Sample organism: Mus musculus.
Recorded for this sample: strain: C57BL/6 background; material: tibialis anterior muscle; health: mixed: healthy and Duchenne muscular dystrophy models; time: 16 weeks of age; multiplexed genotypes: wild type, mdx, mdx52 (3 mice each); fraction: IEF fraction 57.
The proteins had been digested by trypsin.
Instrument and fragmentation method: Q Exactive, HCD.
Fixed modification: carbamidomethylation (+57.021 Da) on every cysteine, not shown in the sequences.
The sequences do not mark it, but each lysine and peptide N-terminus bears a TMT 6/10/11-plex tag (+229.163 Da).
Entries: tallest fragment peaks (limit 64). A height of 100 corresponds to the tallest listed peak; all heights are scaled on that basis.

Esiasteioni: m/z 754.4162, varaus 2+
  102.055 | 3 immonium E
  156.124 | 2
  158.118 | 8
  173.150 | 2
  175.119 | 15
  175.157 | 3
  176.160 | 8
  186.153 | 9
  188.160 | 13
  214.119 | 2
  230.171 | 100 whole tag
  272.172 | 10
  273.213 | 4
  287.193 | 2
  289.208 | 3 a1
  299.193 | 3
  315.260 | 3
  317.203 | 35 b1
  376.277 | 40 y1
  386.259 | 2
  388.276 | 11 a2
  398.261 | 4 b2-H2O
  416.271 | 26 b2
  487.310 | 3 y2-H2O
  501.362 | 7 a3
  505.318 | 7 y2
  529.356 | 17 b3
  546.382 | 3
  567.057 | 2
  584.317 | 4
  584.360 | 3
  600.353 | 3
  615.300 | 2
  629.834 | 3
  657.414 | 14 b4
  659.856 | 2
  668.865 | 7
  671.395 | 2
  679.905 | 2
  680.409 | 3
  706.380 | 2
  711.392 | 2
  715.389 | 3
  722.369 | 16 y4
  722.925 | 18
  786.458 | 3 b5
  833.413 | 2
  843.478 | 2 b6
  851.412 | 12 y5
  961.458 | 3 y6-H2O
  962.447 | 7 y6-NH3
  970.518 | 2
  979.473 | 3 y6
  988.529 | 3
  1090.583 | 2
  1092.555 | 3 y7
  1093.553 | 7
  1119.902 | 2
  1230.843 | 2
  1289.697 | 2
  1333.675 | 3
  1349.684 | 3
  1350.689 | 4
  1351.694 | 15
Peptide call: SVLQEGCEK (very strong, 99%)
PTMs: only the fixed ones
Theoretical neutral mass: 1506.8118 Da
Share of listed intensity explained: 62%
Bonds covered: 8 of 8
Neutral mass: 1506.818 Da
Termini: one end was not made by the enzyme